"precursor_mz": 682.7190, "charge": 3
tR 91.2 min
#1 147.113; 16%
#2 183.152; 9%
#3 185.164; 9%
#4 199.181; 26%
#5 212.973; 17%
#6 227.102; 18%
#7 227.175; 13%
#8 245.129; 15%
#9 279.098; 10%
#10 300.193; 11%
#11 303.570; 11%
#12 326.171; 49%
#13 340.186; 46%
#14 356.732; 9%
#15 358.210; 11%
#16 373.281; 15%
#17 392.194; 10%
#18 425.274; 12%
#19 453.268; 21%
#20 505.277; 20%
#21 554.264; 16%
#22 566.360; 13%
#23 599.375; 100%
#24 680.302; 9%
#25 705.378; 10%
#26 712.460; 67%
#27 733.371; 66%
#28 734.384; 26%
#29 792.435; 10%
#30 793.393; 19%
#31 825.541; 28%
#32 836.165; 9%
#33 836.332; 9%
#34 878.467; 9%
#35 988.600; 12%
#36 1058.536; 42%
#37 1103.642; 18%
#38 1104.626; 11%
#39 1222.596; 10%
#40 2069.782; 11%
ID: FPFIPMPLDYILPELLK, confident, 99%
Molecular formula: C103H156N18O23S
Theoretical neutral mass: 2045.1311 Da
Precursor error: +2.0 ppm
Matched intensity: 77%
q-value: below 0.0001
Source protein: Branched-chain alpha-ketoacid dehydrogenase kinase (BCKDK, Q2KJG8)
Position in protein: 262-278
Taxon: Bos taurus
Observed mass: 2045.135 Da
What each peak is:
#1 147.113; 16% = y1
#2 183.152; 9% = ?
#3 185.164; 9% = ?
#4 199.181; 26% = int IL-CO
#5 212.973; 17% = ?
#6 227.102; 18% = int PE
#7 227.175; 13% = int IL
#8 245.129; 15% = b2
#9 279.098; 10% = int DY
#10 300.193; 11% = y5++
#11 303.570; 11% = ?
#12 326.171; 49% = int PLD
#13 340.186; 46% = int LPE
#14 356.732; 9% = y6++
#15 358.210; 11% = int PFI
#16 373.281; 15% = y3
#17 392.194; 10% = b3
#18 425.274; 12% = ?
#19 453.268; 21% = int ILPE
#20 505.277; 20% = b4
#21 554.264; 16% = int PMPLD
#22 566.360; 13% = ?
#23 599.375; 100% = y5
#24 680.302; 9% = ?
#25 705.378; 10% = a6
#26 712.460; 67% = y6
#27 733.371; 66% = b6
#28 734.384; 26% = ?
#29 792.435; 10% = ?
#30 793.393; 19% = ?
#31 825.541; 28% = y7
#32 836.165; 9% = ?
#33 836.332; 9% = ?
#34 878.467; 9% = ?
#35 988.600; 12% = y8
#36 1058.536; 42% = b9
#37 1103.642; 18% = y9
#38 1104.626; 11% = ?
#39 1222.596; 10% = ?
#40 2069.782; 11% = ?

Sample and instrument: Material from Bos taurus was analysed. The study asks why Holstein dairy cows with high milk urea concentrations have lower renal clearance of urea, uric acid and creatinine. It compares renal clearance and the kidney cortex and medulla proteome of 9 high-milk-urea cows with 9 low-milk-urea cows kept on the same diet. Protease: trypsin. Note that the instrument was Q Exactive HF.